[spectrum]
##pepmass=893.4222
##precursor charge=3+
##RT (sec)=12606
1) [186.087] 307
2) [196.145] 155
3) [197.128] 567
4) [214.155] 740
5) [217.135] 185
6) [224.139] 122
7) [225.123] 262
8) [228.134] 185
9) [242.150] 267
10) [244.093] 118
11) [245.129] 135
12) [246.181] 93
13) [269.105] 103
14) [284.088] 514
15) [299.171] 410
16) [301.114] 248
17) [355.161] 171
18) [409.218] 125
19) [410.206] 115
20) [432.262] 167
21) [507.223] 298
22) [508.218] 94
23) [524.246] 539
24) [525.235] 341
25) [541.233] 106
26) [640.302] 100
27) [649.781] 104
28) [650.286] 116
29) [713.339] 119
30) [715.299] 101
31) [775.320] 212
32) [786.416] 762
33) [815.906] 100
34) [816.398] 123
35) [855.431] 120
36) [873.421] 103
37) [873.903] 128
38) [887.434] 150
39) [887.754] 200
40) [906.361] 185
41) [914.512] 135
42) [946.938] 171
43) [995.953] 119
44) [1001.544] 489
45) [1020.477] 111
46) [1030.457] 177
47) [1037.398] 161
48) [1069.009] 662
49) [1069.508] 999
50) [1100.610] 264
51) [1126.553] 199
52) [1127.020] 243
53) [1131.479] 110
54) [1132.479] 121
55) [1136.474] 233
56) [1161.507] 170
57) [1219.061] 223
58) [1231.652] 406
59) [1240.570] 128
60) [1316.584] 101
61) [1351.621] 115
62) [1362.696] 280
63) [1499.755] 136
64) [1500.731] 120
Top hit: QLGQDPFFDMHMMVSKPEQWVK - 0.99
Chemical formula: C121H180N30O33S3
Theoretical neutral mass: 2677.2491 Da
Precursor error: -1.6 ppm
Measured neutral mass: 2677.245 Da
Order not fixed by the main ion series: Q1-L2, Q4-D5, P17-Q19, V21-K22
Peak assignments: 186.087 (int(GQ)), 214.155 (a2), 217.135 (int(PF-CO)), 224.139 (b2-H2O), 225.123 (b2-NH3), 242.150 (b2), 244.093 (int(QD)), 245.129 (int(PF)), 246.181 (y2), 269.105 (int(MH)), 299.171 (b3), 301.114 (int(GQD)), 355.161 (int(PEQ)), 409.218 (b4-H2O), 410.206 (b4-NH3), 432.262 (y3), 507.223 (int(DPFF)), 524.246 (b5-H2O), 525.235 (b5-NH3), 649.781 (b11-H2O(2+)), 650.286 (b11-NH3(2+)), 715.299 (b12-H2O(2+)), 775.320 (int(PFFDMH)), 786.416 (y6), 815.906 (y13(2+)), 873.421 (y14(2+)), 887.754 (p-NH3(3+)), 914.512 (y7), 946.938 (b16(2+)), 1001.544 (y8), 1020.477 (y16(2+)), 1030.457 (b9-H2O), 1069.009 (y17(2+)), 1069.508 (y17(2+)+i), 1100.610 (y9), 1161.507 (b10-H2O), 1219.061 (y20(2+)), 1231.652 (y10), 1316.584 (b11), 1362.696 (y11), 1499.755 (y12)

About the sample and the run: Sampled organism(s): Homo sapiens. Recorded for this sample: material: high-grade serous ovarian tumour tissue; clinical group: high-grade serous ovarian cancer. Peptides were produced with trypsin as the protease. Note that fragmentation was by HCD.